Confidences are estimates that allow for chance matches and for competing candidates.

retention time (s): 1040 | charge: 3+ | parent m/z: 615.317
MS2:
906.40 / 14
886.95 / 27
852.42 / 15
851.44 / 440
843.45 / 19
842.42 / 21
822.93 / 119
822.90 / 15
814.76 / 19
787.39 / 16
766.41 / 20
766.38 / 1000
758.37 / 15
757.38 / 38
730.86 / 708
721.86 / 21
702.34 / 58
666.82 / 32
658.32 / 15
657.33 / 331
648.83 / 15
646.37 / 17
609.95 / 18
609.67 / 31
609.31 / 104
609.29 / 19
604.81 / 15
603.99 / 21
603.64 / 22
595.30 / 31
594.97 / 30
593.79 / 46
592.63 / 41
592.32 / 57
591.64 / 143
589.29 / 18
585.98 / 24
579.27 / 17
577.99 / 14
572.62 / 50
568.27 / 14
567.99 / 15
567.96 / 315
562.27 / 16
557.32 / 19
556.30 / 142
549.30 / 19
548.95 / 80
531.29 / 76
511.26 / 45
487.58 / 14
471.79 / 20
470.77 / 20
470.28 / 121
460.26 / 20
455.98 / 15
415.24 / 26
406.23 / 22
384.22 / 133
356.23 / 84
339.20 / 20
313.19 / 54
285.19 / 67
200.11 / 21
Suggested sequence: AAGLAFSDGDHRTEIRK
ID confidence: 99%
Lower-ranked matches: none in contention
Modifications: none
Monoisotopic mass: 1842.9337 Da
Matched intensity: 80%
Bonds covered: 8 of 16
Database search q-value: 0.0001
Observed mass: 1842.929 Da
Ions assigned:
* 470.28 = y7²⁺
* 556.30 = y9²⁺
* 657.33 = y11²⁺
* 730.86 = y12²⁺
* 766.38 = y13²⁺
* 822.93 = y14²⁺
* 548.95 = y14³⁺
* 851.44 = y15²⁺
* 567.96 = y15³⁺
* 886.95 = y16²⁺
* 591.64 = y16³⁺
* 313.19 = b4
* 384.22 = b5
* 531.29 = b6
* 604.81 = y10-H2O²⁺
* 721.86 = y12-H2O²⁺
* 757.38 = y13-H2O²⁺
* 842.42 = y15-H2O²⁺
* 285.19 = a4
* 356.23 = a5
* 609.31 = precursor-H2O³⁺

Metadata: Source species: Bos taurus. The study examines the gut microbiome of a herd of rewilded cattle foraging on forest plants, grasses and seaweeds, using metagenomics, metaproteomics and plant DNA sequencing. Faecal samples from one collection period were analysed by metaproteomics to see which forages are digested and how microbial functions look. The sample: material: feces; setting: rewilded free-ranging herd, forest and coastal foraging; extract: microbial cell protein, in-gel tryptic digest. Enzyme used for proteolysis: trypsin. MS used: timsTOF Pro.